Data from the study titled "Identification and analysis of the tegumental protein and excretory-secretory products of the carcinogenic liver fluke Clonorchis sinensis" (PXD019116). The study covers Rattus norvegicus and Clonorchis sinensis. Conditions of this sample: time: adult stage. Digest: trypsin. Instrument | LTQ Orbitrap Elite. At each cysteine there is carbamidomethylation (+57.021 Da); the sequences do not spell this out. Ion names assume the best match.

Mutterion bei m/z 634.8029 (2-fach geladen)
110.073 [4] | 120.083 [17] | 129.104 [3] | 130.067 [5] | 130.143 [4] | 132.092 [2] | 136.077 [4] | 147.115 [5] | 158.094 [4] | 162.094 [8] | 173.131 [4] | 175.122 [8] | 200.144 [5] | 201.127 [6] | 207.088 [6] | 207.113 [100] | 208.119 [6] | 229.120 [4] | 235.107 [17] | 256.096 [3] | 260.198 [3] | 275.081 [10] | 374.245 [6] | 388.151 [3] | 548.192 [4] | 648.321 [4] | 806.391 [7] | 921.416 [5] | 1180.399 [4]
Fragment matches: y1 +K at 147.115; y2 +L at 260.198; y3 +N at 374.245; y5 +NC at 648.321; y7 +SA at 806.391; y8 +D at 921.416; b2 +SF at 235.107; y1-H2O at 129.104; a2 at 207.113; internal LD-CO at 201.127; internal LD at 229.120; internal DSAN at 388.151; immonium F at 120.083
Likeliest peptide: SFLDSANCNLK
Chance of being right: 99%
Modified residues: only the fixed ones
Theoretical neutral mass: 1267.5867 Da
Precursor mass error: +3.6 ppm
Explained intensity: 69%
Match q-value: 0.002
Precursor neutral mass: 1267.591 Da